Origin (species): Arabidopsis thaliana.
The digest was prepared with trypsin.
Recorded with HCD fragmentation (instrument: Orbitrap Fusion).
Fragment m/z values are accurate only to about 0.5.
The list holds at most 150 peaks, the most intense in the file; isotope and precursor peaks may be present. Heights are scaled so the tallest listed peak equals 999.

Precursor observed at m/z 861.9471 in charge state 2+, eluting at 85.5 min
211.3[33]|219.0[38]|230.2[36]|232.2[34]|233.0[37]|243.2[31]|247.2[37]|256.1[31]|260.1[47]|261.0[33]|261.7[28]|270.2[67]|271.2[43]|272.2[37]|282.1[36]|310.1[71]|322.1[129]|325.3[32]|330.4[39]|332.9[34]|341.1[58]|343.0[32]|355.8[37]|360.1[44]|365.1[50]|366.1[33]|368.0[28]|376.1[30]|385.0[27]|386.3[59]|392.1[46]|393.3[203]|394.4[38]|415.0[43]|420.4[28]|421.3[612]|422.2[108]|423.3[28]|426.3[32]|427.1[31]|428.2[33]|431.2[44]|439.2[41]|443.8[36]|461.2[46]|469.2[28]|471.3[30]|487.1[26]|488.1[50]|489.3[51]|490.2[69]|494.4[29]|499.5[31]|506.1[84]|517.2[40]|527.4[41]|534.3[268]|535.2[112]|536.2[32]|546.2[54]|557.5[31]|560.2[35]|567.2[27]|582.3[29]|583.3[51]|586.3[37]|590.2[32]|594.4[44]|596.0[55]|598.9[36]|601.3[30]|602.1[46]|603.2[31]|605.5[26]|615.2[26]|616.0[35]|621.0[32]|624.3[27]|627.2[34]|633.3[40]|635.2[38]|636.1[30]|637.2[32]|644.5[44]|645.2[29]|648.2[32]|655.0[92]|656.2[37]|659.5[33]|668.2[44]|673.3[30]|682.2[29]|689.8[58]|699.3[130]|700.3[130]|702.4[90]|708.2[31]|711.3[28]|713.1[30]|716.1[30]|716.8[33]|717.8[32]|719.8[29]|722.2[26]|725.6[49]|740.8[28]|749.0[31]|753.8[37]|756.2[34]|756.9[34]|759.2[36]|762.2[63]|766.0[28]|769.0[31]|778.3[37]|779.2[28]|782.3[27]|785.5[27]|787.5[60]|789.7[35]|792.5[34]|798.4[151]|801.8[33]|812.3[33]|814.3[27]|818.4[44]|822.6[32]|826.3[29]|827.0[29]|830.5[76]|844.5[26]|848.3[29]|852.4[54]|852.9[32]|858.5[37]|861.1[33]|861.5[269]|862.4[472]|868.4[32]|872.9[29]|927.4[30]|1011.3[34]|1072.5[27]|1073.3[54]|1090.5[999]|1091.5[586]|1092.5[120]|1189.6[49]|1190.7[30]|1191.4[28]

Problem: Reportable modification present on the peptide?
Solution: The answer is yes: cyclisation to pyroglutamate on the N-terminus.

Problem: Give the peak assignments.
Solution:
* 322.1 = b3
* 386.3 = y3
* 393.3 = a4
* 421.3 = b4
* 422.2 = b4 isotope
* 534.3 = b5
* 535.2 = b5 isotope
* 633.3 = b6
* 699.3 = y6
* 702.4 = a7
* 1090.5 = y9
* 1091.5 = y9 isotope
* 1189.6 = y10
* 1190.7 = y10 isotope

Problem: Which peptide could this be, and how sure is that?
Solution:
* [Gln->pyro-Glu]-QLPVLVPYMPTDNPR - 0.99

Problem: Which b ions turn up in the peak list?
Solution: b3, b4, b5 and b6.

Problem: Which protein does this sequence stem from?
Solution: Vacuolar protein sorting-associated protein 41 homolog (VPS41, P93043), residues 481 to 495 (shared; other genes: 4).

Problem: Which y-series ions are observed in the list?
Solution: y3, y6, y9 and y10.

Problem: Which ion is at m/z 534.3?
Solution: Ion: b5. m/z: 534.3. Corresponds to the first 5 residues (QLPVL), charge 1+.